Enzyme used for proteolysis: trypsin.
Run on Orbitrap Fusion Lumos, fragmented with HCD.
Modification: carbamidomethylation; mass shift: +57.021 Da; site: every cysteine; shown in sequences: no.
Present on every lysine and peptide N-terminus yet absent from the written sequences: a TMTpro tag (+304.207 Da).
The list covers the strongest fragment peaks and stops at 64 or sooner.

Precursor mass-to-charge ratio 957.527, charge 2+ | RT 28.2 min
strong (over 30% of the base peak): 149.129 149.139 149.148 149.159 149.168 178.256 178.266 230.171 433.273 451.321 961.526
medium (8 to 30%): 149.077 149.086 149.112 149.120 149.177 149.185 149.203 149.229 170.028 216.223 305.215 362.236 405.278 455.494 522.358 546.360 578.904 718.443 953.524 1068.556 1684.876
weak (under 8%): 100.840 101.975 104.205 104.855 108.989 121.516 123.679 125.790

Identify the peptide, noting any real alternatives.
{"GALTAQDESSQAK": "99%"}

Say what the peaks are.
451.321 y1
522.358 y2
953.524 y6
1068.556 y7
362.236 b1
433.273 b2
546.360 b3
718.443 b5
961.526 b7
405.278 a2
305.215 tag ion

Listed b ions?
b1, b2, b3, b5 and b7.

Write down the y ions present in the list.
y1, y2, y6 and y7.

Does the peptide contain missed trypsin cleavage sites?
None present.